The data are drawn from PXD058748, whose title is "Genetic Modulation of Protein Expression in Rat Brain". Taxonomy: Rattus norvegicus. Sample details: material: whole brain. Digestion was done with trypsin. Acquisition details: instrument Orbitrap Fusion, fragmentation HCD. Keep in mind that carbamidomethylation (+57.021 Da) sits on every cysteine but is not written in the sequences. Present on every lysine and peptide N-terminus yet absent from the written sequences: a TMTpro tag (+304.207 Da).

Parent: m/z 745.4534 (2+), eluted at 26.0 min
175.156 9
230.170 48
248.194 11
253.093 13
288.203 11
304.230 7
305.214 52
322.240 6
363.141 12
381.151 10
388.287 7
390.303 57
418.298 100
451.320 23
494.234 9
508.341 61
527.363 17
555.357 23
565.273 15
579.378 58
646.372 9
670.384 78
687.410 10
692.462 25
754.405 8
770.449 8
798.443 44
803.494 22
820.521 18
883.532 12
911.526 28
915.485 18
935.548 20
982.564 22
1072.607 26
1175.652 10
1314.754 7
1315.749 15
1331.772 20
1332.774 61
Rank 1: LHDQLAGK (prob. 99%)
Calculated mass: 1488.8910 Da
Precursor mass error: +0.9 ppm
Matched intensity: 72%
Bonds covered: 7 of 7
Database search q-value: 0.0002
Protein: Phosphatidylethanolamine-binding protein 1 (Pebp1, P31044)
Protein positions: 180-187
Taxon: Rattus norvegicus
Order not fixed by the main ion series: none
Interpreted peaks:
175.156 9 none
230.170 48 none
248.194 11 none
253.093 13 int. HD
288.203 11 none
304.230 7 none
305.214 52 tag ion
322.240 6 none
363.141 12 none
381.151 10 int. HDQ
388.287 7 none
390.303 57 a1+
418.298 100 b1+
451.320 23 y1+
494.234 9 int. HDQL
508.341 61 y2+
527.363 17 a2+
555.357 23 b2+
565.273 15 none
579.378 58 y3+
646.372 9 none
670.384 78 b3+
687.410 10 none
692.462 25 y4+
754.405 8 none
770.449 8 a4+
798.443 44 b4+
803.494 22 y5-NH3+
820.521 18 y5+
883.532 12 a5+
911.526 28 b5+
915.485 18 none
935.548 20 y6+
982.564 22 b6+
1072.607 26 y7+
1175.652 10 none
1314.754 7 none
1315.749 15 none
1331.772 20 none
1332.774 61 none